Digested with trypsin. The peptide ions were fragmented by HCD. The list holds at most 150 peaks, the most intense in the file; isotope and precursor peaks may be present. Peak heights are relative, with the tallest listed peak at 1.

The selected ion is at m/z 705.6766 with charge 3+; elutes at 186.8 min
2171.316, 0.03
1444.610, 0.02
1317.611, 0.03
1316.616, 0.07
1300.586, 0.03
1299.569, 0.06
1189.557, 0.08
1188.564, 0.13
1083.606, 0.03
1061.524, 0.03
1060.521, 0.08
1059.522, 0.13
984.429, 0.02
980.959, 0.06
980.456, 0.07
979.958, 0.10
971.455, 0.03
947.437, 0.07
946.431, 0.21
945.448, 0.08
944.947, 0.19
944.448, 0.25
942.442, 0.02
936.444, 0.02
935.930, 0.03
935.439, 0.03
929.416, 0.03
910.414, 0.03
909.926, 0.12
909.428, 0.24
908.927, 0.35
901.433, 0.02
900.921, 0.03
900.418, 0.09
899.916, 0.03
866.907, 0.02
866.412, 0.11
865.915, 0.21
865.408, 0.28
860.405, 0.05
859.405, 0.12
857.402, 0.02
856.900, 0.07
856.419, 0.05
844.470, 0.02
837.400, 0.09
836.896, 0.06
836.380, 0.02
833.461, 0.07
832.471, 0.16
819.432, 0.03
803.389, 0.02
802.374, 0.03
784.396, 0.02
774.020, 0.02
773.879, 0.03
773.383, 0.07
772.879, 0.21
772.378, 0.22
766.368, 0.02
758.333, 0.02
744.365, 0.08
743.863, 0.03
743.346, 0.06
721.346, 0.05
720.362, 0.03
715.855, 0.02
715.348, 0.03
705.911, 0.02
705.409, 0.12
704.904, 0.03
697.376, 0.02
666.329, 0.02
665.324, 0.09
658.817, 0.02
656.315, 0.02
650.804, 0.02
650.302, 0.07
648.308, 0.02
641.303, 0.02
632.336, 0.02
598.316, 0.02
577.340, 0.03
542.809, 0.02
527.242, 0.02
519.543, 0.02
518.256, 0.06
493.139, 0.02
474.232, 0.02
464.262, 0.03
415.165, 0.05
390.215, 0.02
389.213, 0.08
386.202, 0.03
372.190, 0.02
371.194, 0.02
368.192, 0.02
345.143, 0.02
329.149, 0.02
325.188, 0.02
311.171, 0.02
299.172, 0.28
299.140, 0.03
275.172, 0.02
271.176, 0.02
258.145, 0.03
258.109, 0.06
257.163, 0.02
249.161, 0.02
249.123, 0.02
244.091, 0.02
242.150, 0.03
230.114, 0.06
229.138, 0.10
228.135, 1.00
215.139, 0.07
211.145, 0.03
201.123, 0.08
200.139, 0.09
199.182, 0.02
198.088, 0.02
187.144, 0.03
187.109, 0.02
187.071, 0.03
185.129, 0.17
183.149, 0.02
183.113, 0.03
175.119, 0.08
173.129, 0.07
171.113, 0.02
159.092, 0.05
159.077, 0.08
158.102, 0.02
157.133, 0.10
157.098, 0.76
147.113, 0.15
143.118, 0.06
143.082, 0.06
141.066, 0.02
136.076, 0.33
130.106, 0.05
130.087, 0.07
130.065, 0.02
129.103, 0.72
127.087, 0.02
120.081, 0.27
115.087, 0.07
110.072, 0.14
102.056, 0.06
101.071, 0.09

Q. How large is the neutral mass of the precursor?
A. 2114.008 Da [(m/z − 1.00728) × 3].

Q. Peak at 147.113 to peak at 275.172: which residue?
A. A residue mass of 128.059, that of glutamine (Q), matches the observed gap of 128.059.

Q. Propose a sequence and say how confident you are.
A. (+43.01)-LAASGEGGLQELSGHFENQK, near certain

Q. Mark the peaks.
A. y(1) = 147.113; y(2) = 275.172; y(3) = 389.213; y(4) = 518.256; y(5) = 665.324; y(6) = 802.374; y(7) = 859.405; y(8) = 946.431; y(9) = 1059.522; y(10) = 1188.564; y(11) = 1316.616; y(11) 2+ = 658.817; y(12) 2+ = 715.348; y(13) 2+ = 743.863; y(14) 2+ = 772.378; y(15) 2+ = 836.896; y(16) 2+ = 865.408; y(17) 2+ = 908.927; y(18) 2+ = 944.448; y(19) 2+ = 979.958; b(1) = 157.098; b(2) = 228.135; b(3) = 299.172; b(4) = 386.202; y(1)-NH3 = 130.087; y(2)-H2O = 257.163; y(2)-NH3 = 258.145; y(3)-NH3 = 372.190; y(5)-NH3 = 648.308; y(8)-NH3 = 929.416; y(11)-NH3 = 1299.569; y(11)-NH3 2+ = 650.302; y(16)-H2O 2+ = 856.419; y(16)-NH3 2+ = 856.900; y(17)-H2O 2+ = 899.916; y(17)-NH3 2+ = 900.418; y(18)-H2O 2+ = 935.439; y(19)-NH3 2+ = 971.455; b(4)-H2O = 368.192; b(10)-NH3 = 910.414; a(1) = 129.103; a(2) = 200.139; a(3) = 271.176; internal AA-CO = 115.087; internal AS-H2O = 141.066; internal AA = 143.082; internal GL-CO = 143.118; internal AS = 159.077; internal GL = 171.113; internal LS-CO = 173.129; internal LS-H2O = 183.113; internal GE = 187.071; internal LS = 201.123; internal AAS = 230.114; internal LQ = 242.150; internal EN = 244.091; internal QE = 258.109; internal ASGE = 345.143; internal LQE = 371.194; Imm-Q = 101.071; Imm-E = 102.056; Imm-H = 110.072; Imm-F = 120.081; a(1) iso1 = 130.106; b(1) iso1 = 158.102; b(2) iso1 = 229.138; y(3) iso1 = 390.215; y(11)-NH3 2+ iso1 = 650.804; y(5) iso1 = 666.329; y(12) 2+ iso1 = 715.855; y(14) 2+ iso1 = 772.879; y(14) 2+ iso2 = 773.383; y(14) 2+ iso3 = 773.879; y(15) 2+ iso1 = 837.400; y(16)-NH3 2+ iso1 = 857.402; y(7) iso1 = 860.405; y(16) 2+ iso1 = 865.915; y(16) 2+ iso2 = 866.412; y(16) 2+ iso3 = 866.907; y(17)-NH3 2+ iso1 = 900.921; y(17) 2+ iso1 = 909.428; y(17) 2+ iso2 = 909.926; y(18) 2+ iso1 = 944.947; y(18) 2+ iso2 = 945.448; y(8) iso1 = 947.437; y(19) 2+ iso1 = 980.456; y(19) 2+ iso2 = 980.959; y(9) iso1 = 1060.521; y(9) iso2 = 1061.524; y(10) iso1 = 1189.557; y(11) iso1 = 1317.611

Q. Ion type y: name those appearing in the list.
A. y1, y2, y3, y4, y5, y6, y7, y8, y9, y10, y11, y12, y13, y14, y15, y16, y17, y18 and y19.

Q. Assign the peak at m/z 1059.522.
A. The ion y(9) gives the peak at m/z 1059.522; it corresponds to the last 9 residues (LSGHFENQK), charge 1+.

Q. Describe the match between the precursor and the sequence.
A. Expected m/z 705.6749; deviation +2.4 ppm.

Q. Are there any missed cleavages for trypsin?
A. No missed cleavages.